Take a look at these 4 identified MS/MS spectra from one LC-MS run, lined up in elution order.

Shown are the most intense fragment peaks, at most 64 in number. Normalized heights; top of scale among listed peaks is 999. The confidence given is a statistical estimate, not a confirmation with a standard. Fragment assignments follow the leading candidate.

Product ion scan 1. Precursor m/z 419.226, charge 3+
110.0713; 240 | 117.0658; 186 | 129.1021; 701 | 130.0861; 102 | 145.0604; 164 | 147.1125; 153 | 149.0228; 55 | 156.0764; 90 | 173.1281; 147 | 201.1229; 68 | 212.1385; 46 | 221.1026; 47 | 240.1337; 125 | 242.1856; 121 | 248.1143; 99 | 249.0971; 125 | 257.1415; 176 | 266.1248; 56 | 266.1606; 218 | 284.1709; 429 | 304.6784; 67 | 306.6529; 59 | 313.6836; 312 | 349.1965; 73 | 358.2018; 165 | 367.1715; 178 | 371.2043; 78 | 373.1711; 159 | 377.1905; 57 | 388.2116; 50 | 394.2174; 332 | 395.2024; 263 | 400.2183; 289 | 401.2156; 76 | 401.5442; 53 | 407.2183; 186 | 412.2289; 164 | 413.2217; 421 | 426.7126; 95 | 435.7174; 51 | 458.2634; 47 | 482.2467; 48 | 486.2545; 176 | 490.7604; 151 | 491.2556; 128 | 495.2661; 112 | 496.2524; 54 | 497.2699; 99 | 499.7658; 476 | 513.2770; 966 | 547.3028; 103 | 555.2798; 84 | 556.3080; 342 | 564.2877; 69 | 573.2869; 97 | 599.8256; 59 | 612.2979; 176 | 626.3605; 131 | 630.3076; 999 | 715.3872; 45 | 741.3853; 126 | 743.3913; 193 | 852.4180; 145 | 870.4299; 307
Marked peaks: 147.1125 -> y1, 284.1709 -> y2, 412.2289 -> y3, 513.2770 -> y4, 257.1415 -> y4^2+, 626.3605 -> y5, 313.6836 -> y5^2+, 741.3853 -> y6, 870.4299 -> y7, 435.7174 -> y7^2+, 499.7658 -> y8^2+, 556.3080 -> y9^2+, 371.2043 -> y9^3+, 599.8256 -> y10^2+, 400.2183 -> y10^3+, 145.0604 -> b2, 630.3076 -> b6, 743.3913 -> b7, 555.2798 -> b10^2+, 129.1021 -> y1-H2O, 130.0861 -> y1-NH3, 266.1606 -> y2-H2O, 394.2174 -> y3-H2O, 395.2024 -> y3-NH3, 495.2661 -> y4-H2O, 496.2524 -> y4-NH3, 304.6784 -> y5-H2O^2+, 852.4180 -> y7-H2O, 426.7126 -> y7-H2O^2+, 490.7604 -> y8-H2O^2+, 491.2556 -> y8-NH3^2+, 547.3028 -> y9-H2O^2+, 240.1337 -> b3-H2O, 497.2699 -> b5-H2O, 612.2979 -> b6-H2O, 306.6529 -> b6-H2O^2+, 117.0658 -> a2, 413.2217 -> p-H2O^3+, 173.1281 -> int(SL-CO), 201.1229 -> int(SL), 242.1856 -> int(LK), 266.1248 -> int(QH), 367.1715 -> int(TQH), 373.1711 -> int(KED), 458.2634 -> int(SLKE), 486.2545 -> int(LKED), 110.0713 -> imm. H
Leading candidate: GSLKEDLTQHK
Probability correct: 99%
Calculated monoisotopic mass: 1254.6568 Da | Taxon: Homo sapiens | Precursor neutral mass: 1254.656 Da

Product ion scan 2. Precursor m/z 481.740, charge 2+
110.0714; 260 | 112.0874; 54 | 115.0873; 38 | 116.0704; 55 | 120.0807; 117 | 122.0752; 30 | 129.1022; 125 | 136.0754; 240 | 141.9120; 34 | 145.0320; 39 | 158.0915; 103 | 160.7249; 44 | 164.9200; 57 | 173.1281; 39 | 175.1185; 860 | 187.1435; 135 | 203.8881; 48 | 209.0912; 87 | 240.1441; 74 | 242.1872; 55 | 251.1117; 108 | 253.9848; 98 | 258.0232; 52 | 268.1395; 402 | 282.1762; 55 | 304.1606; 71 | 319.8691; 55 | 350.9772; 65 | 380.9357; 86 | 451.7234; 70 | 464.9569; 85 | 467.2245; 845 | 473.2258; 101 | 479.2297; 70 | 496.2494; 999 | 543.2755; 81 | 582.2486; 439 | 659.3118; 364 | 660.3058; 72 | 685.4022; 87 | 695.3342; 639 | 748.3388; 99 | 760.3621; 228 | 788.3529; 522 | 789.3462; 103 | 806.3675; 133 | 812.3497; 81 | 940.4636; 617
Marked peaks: 175.1185 -> y1, 304.1606 -> y2, 467.2245 -> y3, 582.2486 -> y4, 695.3342 -> y5, 268.1395 -> b2, 496.2494 -> b4, 659.3118 -> b5, 788.3529 -> b6, 158.0915 -> y1-NH3, 251.1117 -> b2-NH3, 240.1441 -> a2, 760.3621 -> a6, 473.2258 -> p-NH3^2+, 112.0874 -> imm. R-NH3, 136.0754 -> imm. Y
Leading candidate: (pyro)-QRLDYER
Probability correct: 99%
Calculated monoisotopic mass: 961.4617 Da | Precursor neutral mass: 961.465 Da

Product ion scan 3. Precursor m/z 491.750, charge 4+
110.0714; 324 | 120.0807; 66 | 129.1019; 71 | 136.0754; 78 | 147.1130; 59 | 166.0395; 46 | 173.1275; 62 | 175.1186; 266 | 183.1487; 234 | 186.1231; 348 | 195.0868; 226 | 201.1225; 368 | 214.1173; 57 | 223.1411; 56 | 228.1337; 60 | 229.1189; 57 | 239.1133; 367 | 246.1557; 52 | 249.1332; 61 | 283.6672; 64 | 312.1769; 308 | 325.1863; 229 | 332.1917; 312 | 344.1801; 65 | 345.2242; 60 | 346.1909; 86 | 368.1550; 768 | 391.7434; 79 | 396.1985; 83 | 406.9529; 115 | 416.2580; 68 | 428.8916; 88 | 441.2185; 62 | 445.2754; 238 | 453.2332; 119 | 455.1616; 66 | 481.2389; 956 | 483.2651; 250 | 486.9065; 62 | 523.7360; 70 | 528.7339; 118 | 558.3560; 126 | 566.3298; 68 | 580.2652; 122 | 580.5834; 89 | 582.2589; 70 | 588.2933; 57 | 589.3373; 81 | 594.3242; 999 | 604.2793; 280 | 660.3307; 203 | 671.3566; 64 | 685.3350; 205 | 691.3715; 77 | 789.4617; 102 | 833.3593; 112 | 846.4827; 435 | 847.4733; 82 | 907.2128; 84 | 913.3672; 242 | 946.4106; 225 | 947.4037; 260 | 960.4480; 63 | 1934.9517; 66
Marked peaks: 175.1186 -> y1, 312.1769 -> y2, 441.2185 -> y3, 604.2793 -> y4, 946.4106 -> y7, 580.2652 -> y9^2+, 685.3350 -> y11^2+, 239.1133 -> b2, 368.1550 -> b3, 481.2389 -> b4, 594.3242 -> b5, 691.3715 -> b6, 346.1909 -> b6^2+, 566.3298 -> a5, 186.1231 -> int(NV-CO), 214.1173 -> int(NV), 228.1337 -> int(IN), 325.1863 -> int(PIN), 110.0714 -> imm. H, 136.0754 -> imm. Y
Leading candidate: THEIIPINVNNNYEHR as its M+1 isotope
Probability correct: 90%
Calculated monoisotopic mass: 1961.9708 Da | Taxon: Homo sapiens | Precursor neutral mass: 1962.971 Da (M+1 peak)

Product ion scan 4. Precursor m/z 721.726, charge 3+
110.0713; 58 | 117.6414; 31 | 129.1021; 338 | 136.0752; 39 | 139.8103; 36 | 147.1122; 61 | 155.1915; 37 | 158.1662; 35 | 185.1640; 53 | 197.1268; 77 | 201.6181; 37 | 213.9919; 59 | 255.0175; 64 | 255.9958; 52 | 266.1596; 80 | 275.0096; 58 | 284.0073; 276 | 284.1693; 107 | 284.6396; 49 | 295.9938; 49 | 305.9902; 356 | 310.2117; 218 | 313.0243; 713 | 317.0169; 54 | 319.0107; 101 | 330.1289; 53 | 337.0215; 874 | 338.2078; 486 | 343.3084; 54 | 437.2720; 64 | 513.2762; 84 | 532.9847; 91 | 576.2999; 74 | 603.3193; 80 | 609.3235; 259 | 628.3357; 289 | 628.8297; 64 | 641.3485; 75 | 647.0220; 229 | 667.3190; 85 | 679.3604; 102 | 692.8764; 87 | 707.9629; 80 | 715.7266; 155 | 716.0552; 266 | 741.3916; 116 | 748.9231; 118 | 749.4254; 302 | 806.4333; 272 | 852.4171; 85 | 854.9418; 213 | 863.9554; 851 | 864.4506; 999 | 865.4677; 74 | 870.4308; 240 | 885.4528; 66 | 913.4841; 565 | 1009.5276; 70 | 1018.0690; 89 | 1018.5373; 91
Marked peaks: 147.1122 -> y1, 284.1693 -> y2, 513.2762 -> y4, 741.3916 -> y6, 870.4308 -> y7, 628.3357 -> y11^2+, 748.9231 -> y13^2+, 806.4333 -> y14^2+, 863.9554 -> y15^2+, 913.4841 -> y16^2+, 647.0220 -> y17^3+, 338.2078 -> b3, 437.2720 -> b4, 667.3190 -> b6, 129.1021 -> y1-H2O, 266.1596 -> y2-H2O, 609.3235 -> y5-NH3, 852.4171 -> y7-H2O, 854.9418 -> y15-H2O^2+, 1018.0690 -> y18-NH3^2+, 197.1268 -> a2, 310.2117 -> a3, 715.7266 -> p-H2O^3+, 716.0552 -> p-NH3^3+, 330.1289 -> int(VDD), 110.0713 -> imm. H, 864.4506 -> y15^2+ 13C
Leading candidate: (pyro)-QLIVDDLKGSLKEDLTQHK
Probability correct: 99%
Calculated monoisotopic mass: 2162.1583 Da | Taxon: Homo sapiens | Precursor neutral mass: 2162.156 Da

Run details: The origin of the sample is Homo sapiens. The protein sample was treated with trypsin for digestion. Fragmented by HCD.